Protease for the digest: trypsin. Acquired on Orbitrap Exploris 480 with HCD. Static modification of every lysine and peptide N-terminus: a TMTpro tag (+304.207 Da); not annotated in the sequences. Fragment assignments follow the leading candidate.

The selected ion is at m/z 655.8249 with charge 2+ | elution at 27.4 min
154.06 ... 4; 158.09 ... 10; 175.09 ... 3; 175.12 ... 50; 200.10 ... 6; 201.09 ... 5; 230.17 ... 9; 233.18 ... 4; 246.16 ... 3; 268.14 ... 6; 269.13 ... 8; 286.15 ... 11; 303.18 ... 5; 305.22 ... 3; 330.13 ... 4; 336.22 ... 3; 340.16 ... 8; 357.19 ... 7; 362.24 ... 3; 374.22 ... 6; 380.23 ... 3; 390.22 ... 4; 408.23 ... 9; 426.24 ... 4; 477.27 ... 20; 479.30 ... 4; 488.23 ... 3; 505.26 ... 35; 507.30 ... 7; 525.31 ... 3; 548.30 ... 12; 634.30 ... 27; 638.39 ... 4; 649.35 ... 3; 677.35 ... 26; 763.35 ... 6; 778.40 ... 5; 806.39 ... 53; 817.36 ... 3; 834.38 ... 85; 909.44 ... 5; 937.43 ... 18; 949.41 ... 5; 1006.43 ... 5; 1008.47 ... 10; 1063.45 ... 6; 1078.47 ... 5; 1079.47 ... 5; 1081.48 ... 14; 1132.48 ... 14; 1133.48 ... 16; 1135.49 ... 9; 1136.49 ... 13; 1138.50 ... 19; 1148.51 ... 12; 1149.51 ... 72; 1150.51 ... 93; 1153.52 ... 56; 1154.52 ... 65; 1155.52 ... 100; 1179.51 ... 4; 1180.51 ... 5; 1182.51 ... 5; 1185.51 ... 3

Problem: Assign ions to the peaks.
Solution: {"158.09": "y(1)-NH3", "175.12": "y(1)", "286.15": "y(2)-NH3", "303.18": "y(2)", "305.22": "whole tag", "330.13": "int AEE", "357.19": "y(3)-NH3", "362.24": "b(1)", "374.22": "y(3)", "477.27": "b(2)", "488.23": "y(4)-NH3", "505.26": "y(4)", "548.30": "b(3)", "634.30": "y(5)", "649.35": "a(4)", "677.35": "b(4)", "763.35": "y(6)", "778.40": "a(5)", "806.39": "b(5)", "817.36": "y(7)-NH3", "834.38": "y(7)", "909.44": "a(6)", "937.43": "b(6)", "949.41": "y(8)", "1008.47": "b(7)"}

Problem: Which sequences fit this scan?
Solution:
1. GDAEEMAQR (0.99)

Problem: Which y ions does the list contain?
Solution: y1, y2, y3, y4, y5, y6, y7 and y8.

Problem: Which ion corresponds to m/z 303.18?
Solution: The peak at m/z 303.18 is the ion y(2), which here means the last 2 residues (QR), charge 1+.